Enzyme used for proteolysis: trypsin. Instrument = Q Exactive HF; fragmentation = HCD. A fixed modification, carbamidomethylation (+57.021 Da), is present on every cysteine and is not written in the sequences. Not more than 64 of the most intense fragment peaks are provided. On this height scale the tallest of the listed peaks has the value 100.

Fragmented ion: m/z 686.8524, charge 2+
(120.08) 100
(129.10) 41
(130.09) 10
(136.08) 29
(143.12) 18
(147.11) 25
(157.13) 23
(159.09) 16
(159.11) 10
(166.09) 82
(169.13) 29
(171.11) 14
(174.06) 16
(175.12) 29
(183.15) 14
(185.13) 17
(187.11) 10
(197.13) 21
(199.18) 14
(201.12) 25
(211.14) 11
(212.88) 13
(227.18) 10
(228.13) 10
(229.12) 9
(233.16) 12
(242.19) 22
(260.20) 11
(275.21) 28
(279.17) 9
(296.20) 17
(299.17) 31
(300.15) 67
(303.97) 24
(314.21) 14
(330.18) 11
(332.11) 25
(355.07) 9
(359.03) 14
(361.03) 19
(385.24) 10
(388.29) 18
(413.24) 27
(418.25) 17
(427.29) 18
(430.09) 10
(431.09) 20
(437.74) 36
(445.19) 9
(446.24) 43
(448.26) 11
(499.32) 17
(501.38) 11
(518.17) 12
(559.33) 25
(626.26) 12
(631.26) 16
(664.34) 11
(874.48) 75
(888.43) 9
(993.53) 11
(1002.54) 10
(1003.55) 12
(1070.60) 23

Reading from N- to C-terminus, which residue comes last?
Arginine (R)

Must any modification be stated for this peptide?
Yes, it has acetylation on the N-terminus.

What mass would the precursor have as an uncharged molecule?
Applying (m/z − 1.00728) × 2 yields 1371.690 Da.

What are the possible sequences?
[Acetyl]-MEPVPLQDFVR [0.99]

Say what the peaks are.
120.08: F immonium | 874.48: y7 | 437.74: y7++ | 175.12: y1 | 1070.60: y9 | 174.06: b1 | 664.34: y5

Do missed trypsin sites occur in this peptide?
Zero.

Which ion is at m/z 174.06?
m/z 174.06: b1, the first residue (M), charge 1+.

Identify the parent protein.
Protein THEMIS2 (THEMIS2, Q5TEJ8), residues 1 to 11.